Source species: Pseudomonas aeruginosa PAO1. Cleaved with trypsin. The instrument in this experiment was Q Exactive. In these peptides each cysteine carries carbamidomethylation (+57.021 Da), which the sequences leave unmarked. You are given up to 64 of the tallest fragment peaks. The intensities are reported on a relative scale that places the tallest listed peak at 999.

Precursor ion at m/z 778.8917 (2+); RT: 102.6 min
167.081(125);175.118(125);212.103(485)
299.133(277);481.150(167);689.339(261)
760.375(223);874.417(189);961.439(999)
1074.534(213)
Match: LAPNSLSNAEAWQR 0.90
Mods: none
Formula: C67H105N21O22
Calculated monoisotopic mass: 1555.7743 Da
Share of listed intensity explained: 58%
Backbone bonds with an ion: 5 of 13
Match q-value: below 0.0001
Stretches of unproven order: L1-S5, L6-S7, E10-Q13
Fragment matches: y1+ (175.118), int. PN (212.103), int. PNS (299.133), y5+ (689.339), y6+ (760.375), y7+ (874.417), y9+ (1074.534)